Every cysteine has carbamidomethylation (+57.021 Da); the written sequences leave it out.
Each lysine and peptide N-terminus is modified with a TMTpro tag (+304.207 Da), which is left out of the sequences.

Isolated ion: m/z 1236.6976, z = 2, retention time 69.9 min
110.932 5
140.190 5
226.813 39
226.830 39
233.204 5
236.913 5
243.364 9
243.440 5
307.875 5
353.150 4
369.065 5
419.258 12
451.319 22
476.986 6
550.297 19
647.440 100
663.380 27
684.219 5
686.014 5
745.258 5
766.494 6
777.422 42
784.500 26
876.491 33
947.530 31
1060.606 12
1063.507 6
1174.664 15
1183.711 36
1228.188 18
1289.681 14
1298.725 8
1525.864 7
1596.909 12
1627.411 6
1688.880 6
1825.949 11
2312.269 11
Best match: NMINVALNN(deam)GTLQHPVK
Estimated confidence: 0.99
Lower-ranked matches: none
Molecular formula: C96[13C]14H184N26[15N]4O31S
Monoisotopic mass: 2471.3816 Da
Bonds covered: 12 of 16
Order not shown by the fragments: G10-Q13, P15-V16
Fragment matches:
b1: 419.258
y1: 451.319
b2: 550.297
y3: 647.440
b3: 663.380
b4: 777.422
y4: 784.500
b5: 876.491
b6: 947.530
b7: 1060.606
b8: 1174.664
y8: 1183.711
precursor-NH3++: 1228.188
b9: 1289.681
y9: 1298.725
y11: 1525.864
y12: 1596.909
b13: 1688.880
b14: 1825.949

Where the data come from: Digestion enzyme: trypsin. Source instrument: Orbitrap Fusion Lumos.